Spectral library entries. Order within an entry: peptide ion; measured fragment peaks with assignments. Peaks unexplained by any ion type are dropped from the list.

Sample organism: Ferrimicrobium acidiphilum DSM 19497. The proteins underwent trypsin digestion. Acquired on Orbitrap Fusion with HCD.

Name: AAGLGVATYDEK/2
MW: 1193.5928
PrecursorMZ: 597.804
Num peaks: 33
115.087 7 a(2)
129.102 1 y(1)-H2O
136.076 1 immonium Y
143.082 10 b(2)
143.118 8 int(GL-CO)
171.112 3 int(GL)
200.103 23 b(3)
228.135 4 int(GLG)
242.149 2 int(AGL)
258.146 2 y(2)-H2O
276.156 5 y(2)
285.193 21 a(4)
299.174 3 int(AGLG)
313.188 5 b(4)
342.214 4 a(5)
370.209 4 b(5)
391.184 5 y(3)
441.284 7 a(6)
469.279 4 b(6)
498.258 3 y(9) 2+
517.762 5 y(10)-H2O 2+
554.246 7 y(4)
588.800 9 precursor-H2O 2+
655.295 14 y(5)
708.318 3 y(6)-H2O
726.334 51 y(6)
786.418 3 b(9)-H2O
825.403 17 y(7)
864.411 3 y(8)-H2O
882.425 100 y(8)
995.506 7 y(9)
1052.529 26 y(10)
1123.567 2 y(11)
Confidence in the match: very strong

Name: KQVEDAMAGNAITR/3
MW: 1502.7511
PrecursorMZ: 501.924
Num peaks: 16
175.119 8 y(1)
276.168 16 y(2)
389.252 26 y(3)
437.214 7 b(8) 2+
460.290 22 y(4)
558.264 10 b(11) 2+
574.332 32 y(5)
600.301 18 b(5)
614.328 21 y(6)-NH3
631.355 100 y(6)
671.339 96 b(6)
685.364 18 y(7)-NH3
702.394 75 y(7)
802.381 60 b(7)
833.430 8 y(8)
1044.478 7 b(10)
Confidence in the match: very strong

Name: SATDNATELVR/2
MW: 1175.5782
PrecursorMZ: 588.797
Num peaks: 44
131.081 39 a(2)
158.092 3 y(1)-NH3
159.076 42 b(2)
173.092 3 int(AT)
175.119 20 y(1)
189.087 6 int(TD-CO)
199.072 5 int(TD-H2O)
217.082 15 int(TD)
230.077 3 int(DN)
242.114 4 b(3)-H2O
260.125 13 b(3)
274.188 13 y(2)
313.115 5 int(TDN-H2O)
331.125 10 int(TDN)
357.141 8 b(4)-H2O
375.151 5 b(4)
387.272 21 y(3)
392.720 4 y(7)-H2O 2+
402.162 6 int(ATDN)
471.185 4 b(5)-H2O
472.168 12 b(5)-NH3
489.194 2 b(5)
500.758 16 y(9)-H2O 2+
509.763 7 y(9) 2+
516.314 31 y(4)
536.276 7 y(10)-H2O 2+
542.220 5 b(6)-H2O
543.207 6 b(6)-NH3
560.231 6 b(6)
579.792 23 precursor-H2O 2+
599.352 3 y(5)-H2O
617.363 100 y(5)
644.257 2 b(7)-NH3
670.390 5 y(6)-H2O
688.399 69 y(6)
784.432 3 y(7)-H2O
785.418 11 y(7)-NH3
802.442 86 y(7)
899.456 3 y(8)-H2O
900.445 11 y(8)-NH3
917.468 85 y(8)
1000.504 6 y(9)-H2O
1001.494 9 y(9)-NH3
1018.515 75 y(9)
Confidence in the match: very strong

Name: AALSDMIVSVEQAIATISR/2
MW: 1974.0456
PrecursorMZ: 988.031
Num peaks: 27
256.165 4 b(3)
262.153 6 y(2)
375.232 4 y(3)
447.191 3 int(LSDM)
458.225 5 b(5)
476.281 9 y(4)
547.321 18 y(5)
571.256 5 b(6)-H2O
589.268 23 b(6)
660.401 7 y(6)
674.356 9 a(7)
684.342 6 b(7)-H2O
702.351 21 b(7)
731.441 11 y(7)
801.419 11 b(8)
859.502 13 y(8)
870.439 6 b(9)-H2O
888.450 3 b(9)
969.507 5 b(10)-H2O
1087.612 24 y(10)
1174.643 100 y(11)
1273.712 98 y(12)
1315.665 3 b(13)
1316.666 4 b(13) isotope
1386.798 25 y(13)
1517.838 13 y(14)
1632.860 8 y(15)
Confidence in the match: very strong